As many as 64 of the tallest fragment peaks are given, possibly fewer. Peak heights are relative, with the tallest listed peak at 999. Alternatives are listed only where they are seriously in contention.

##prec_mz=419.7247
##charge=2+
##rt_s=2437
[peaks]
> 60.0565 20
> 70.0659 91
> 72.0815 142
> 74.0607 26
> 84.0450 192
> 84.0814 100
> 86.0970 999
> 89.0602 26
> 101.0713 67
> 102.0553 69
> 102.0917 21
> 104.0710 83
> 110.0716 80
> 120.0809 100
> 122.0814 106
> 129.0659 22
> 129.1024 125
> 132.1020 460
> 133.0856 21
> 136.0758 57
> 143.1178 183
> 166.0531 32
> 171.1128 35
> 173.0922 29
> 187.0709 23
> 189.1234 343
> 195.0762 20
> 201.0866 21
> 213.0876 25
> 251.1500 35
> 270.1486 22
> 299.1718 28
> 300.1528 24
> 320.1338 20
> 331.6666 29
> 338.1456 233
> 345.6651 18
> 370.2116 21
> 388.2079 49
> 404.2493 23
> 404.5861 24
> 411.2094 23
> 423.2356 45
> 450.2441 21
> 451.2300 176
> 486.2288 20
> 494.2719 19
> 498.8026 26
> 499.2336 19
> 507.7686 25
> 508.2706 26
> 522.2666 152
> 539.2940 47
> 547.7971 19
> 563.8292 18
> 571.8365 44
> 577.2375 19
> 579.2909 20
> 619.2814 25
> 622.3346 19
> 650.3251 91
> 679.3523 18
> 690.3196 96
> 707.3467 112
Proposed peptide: AEHIAQGL, probability 99%
Theoretical neutral mass: 837.4345 Da | Backbone bonds with an ion: 6 of 7 | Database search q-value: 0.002 | Protein: Tyrosine-protein kinase BTK (BTK, Q06187) | Residues: 607-614 | Organism: Homo sapiens | Measured neutral mass: 837.435 Da
What each peak is:
y1	132.1020
y2	189.1234
b2	201.0866
b3	338.1456
b4	451.2300
b5	522.2666
b6	650.3251
b7	707.3467
y2-H2O	171.1128
y3-H2O	299.1718
y3-NH3	300.1528
b3-H2O	320.1338
b7-NH3	690.3196
b7-NH3 2+	345.6651
a2	173.0922
a4	423.2356
a5	494.2719
a6	622.3346
a7	679.3523
precursor-NH3 2+	411.2094
int(HI)	251.1500
int(HIAQ)	450.2441
immonium E-H2O	84.0450
immonium L/I	86.0970
immonium Q	101.0713
immonium E	102.0553
immonium H	110.0716

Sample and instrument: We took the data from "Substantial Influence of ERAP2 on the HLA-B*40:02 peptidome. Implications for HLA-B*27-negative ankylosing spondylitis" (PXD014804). The specimen is from Homo sapiens. Conditions of this sample: strain: HMy2.C1R transfected with HLA-B*40:02; material: B lymphoblastoid cells; extract: HLA class I-bound peptides (W6/32 immunoaffinity, acid elution). Proteolytic digestion was not part of the sample preparation. The measurements used Q Exactive as the mass spectrometer and HCD for fragmentation.